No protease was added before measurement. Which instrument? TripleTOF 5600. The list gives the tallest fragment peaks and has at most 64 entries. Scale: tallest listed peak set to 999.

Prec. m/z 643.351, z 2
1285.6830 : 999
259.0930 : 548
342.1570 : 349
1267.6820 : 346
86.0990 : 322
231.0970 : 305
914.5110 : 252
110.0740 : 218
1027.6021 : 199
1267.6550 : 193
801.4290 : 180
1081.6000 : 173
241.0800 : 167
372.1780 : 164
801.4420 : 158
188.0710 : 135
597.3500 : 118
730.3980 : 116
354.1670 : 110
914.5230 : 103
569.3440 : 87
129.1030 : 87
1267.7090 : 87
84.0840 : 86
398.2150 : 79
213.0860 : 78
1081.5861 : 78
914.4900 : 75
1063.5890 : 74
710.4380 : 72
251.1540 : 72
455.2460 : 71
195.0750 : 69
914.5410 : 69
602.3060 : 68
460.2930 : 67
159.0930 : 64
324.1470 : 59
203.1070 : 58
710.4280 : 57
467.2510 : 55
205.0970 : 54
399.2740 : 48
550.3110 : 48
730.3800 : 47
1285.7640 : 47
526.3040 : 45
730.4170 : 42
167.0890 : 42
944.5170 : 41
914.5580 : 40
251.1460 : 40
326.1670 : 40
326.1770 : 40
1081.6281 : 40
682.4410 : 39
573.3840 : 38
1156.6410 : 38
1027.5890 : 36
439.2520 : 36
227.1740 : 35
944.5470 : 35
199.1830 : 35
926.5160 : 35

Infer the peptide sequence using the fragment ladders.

The precursor ion (m/z 643.351, charge 2+) has a neutral mass of 1284.687 Da.

With water plus a proton (19.018) as the starting point, the y ladder from the C-terminus reads:
y1 205.0970: +186.0792 = W
y2 342.1570: +137.0600 = H
y3 455.2460: +113.0890 = L/I
y4 602.3060: +147.0600 = F
y5 730.3980: +128.0920 = K
y6 801.4420: +71.0440 = A
y7 914.5230: +113.0810 = L/I
y8 1027.6021: +113.0791 = L/I
y9 1156.6410: +129.0389 = E
Between the last y ion and the whole peptide (MH+): 129.05 = E

b fragments, read from the N-terminus, starting with one proton (1.007):
b2 259.0930: +258.0857 = tentatively E + E
b3 372.1780: +113.0850 = L/I
b(n) 944.5470: +572.3690 = a gap, not read here
b(n) 1081.6000: +137.0530 = H
Delta mass, final b ion to full peptide (MH+ minus water): 186.08 = W

Matched to EEILAKFLHW, 1284.687 Da calc. The mass differences alone cannot distinguish L from I.

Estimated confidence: confident
Interpreted peaks: immonium L/I at 86.0990, immonium H at 110.0740, immonium W at 159.0930, y1 at 205.0970, internal IL at 227.1740, a2 at 231.0970, b2-H2O at 241.0800, b2 at 259.0930, y2-H2O at 324.1470, y2 at 342.1570, b3-H2O at 354.1670, b3 at 372.1780, internal FLH at 398.2150, y3 at 455.2460, internal LAKF at 460.2930, b4-H2O at 467.2510, y4 at 602.3060, y5 at 730.3980, y6 at 801.4420, y7 at 914.5230, b8 at 944.5470, y8 at 1027.6021, b9-H2O at 1063.5890, b9 at 1081.6000, y9 at 1156.6410